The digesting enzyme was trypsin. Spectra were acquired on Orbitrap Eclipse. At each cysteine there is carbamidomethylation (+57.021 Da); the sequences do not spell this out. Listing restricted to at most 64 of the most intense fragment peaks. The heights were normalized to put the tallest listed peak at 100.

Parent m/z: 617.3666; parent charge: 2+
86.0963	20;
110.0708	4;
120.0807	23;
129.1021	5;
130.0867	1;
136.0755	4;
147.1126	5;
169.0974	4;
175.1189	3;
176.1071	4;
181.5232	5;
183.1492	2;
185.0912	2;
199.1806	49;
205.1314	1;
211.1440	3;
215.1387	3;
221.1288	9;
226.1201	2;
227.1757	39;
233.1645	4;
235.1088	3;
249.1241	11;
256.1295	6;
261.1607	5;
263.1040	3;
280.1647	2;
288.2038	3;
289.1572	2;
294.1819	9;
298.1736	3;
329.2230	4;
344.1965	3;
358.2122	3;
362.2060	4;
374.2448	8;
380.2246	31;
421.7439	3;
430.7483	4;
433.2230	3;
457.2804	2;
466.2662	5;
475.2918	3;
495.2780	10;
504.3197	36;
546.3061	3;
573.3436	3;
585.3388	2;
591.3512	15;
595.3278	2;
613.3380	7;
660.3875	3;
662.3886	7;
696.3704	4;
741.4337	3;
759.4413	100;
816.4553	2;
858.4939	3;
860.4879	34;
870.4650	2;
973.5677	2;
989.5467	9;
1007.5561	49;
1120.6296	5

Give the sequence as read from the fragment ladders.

The precursor m/z of 617.3666 at charge 2+ translates to a neutral mass of 1232.719 Da.

y ions, from the C-terminus, starting at water plus a proton (19.018):
y1 147.1126: +128.0948 = K
y2 294.1819: +147.0693 = F
y4 504.3197: +210.1378 = possibly L/I + P (order not shown)
y5 591.3512: +87.0315 = S
y6 662.3886: +71.0374 = A
y7 759.4413: +97.0527 = P
y8 860.4879: +101.0466 = T
y9 1007.5561: +147.0682 = F
From the last y ion to the intact peptide (MH+): 226.17 = possibly L/I + L/I

b-ion series, N-terminus onward, starting at 1.007 (a proton):
b2 227.1757: +226.1684 = possibly L/I + L/I
b3 374.2448: +147.0691 = F
b4 475.2918: +101.0470 = T

Reading, N- to C-terminus: {226.1684}FTPAS{210.1378}FK (unresolved stretches are given as masses).

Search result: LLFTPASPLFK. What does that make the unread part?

Gap 226.1684 -> LL (226.168)
Gap 210.1378 -> PL (210.137)
The peptide's calculated mass is 1232.717 Da.

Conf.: 0.99
Peak identities:
y_1 147.1126
y_2 294.1819
y_4 504.3197
y_5 591.3512
y_6 662.3886
y_7 759.4413
y_7(2+) 380.2246
y_8 860.4879
y_8(2+) 430.7483
y_9 1007.5561
b_2 227.1757
b_3 374.2448
b_4 475.2918
y_1-H2O 129.1021
y_1-NH3 130.0867
y_5-H2O 573.3436
y_7-H2O 741.4337
y_8-H2O(2+) 421.7439
y_9-H2O 989.5467
y_9-H2O(2+) 495.2780
b_4-H2O 457.2804
a_2 199.1806
int(PA) 169.0974
int(PL-CO) 183.1492
int(SP) 185.0912
int(PL) 211.1440
int(FT-CO) 221.1288
int(LF-CO) 233.1645
int(FT) 249.1241
int(PAS) 256.1295
int(LF) 261.1607
int(LFT-H2O) 344.1965
int(PLF) 358.2122
int(LFT) 362.2060
int(PASPL) 466.2662
int(PASPLF) 613.3380
immonium L/I 86.0963
immonium F 120.0807